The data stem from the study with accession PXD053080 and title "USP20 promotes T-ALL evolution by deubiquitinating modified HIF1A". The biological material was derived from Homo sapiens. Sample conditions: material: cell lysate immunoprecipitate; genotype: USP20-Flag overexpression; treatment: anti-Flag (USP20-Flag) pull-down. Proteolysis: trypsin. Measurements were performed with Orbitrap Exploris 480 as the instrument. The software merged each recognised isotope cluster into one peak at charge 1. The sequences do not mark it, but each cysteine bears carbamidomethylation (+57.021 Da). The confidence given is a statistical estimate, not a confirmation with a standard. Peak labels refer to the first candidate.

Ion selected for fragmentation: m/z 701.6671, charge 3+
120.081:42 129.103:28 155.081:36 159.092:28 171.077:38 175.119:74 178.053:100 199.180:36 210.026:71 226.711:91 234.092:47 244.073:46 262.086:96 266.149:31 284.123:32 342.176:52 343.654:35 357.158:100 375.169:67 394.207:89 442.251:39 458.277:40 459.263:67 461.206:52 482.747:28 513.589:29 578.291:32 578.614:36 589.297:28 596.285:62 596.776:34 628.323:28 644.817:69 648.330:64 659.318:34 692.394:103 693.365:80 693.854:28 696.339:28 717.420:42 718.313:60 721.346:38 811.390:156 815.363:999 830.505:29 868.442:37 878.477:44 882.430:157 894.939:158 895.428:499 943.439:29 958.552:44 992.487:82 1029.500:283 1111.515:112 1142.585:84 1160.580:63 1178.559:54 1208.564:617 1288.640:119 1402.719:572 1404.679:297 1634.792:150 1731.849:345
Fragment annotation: no ion series assigned
Best candidate: not identified
Measured neutral mass: 2101.979 Da